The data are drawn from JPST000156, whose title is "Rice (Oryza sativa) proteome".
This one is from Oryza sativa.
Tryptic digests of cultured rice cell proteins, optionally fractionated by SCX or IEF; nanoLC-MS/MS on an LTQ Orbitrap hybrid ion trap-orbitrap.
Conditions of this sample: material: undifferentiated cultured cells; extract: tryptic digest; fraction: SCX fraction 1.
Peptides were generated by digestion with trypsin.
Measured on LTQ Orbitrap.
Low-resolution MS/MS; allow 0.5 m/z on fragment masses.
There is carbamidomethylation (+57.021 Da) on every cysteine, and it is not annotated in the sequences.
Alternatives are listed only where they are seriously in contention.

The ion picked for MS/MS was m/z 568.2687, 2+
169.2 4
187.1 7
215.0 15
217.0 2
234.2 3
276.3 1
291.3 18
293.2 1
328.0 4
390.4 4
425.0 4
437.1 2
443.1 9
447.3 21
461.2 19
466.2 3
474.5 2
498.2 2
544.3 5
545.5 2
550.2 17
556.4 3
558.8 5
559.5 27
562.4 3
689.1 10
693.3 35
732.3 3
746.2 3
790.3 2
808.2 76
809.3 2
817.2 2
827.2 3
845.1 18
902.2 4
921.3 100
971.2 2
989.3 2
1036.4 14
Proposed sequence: VDIDMDGVGSK
ID confidence: very high, 99%
Other candidates: none in contention
Modifications: none | Elemental formula: C46H78N12O19S | Calculated mass: 1134.5227 Da | Error: +0.1 ppm | Cleavages seen: 10 of 10 | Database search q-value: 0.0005 | Protein: Thioredoxin O, mitochondrial (Os06g0665900, Q655X0) | Organism: Oryza sativa | Order taken from the database: none
Annotated peaks: 234.2 is y2; 291.3 is y3; 447.3 is y5; 562.4 is y6; 693.3 is y7; 808.2 is y8; 921.3 is y9; 461.2 is y9(2+); 1036.4 is y10; 215.0 is b2; 328.0 is b3; 443.1 is b4; 689.1 is b6; 746.2 is b7; 845.1 is b8; 902.2 is b9; 989.3 is b10; 544.3 is y6-H2O; 790.3 is y8-H2O; 425.0 is b4-H2O; 827.2 is b8-H2O; 187.1 is a2; 559.5 is precursor-H2O(2+); 809.3 is y8+i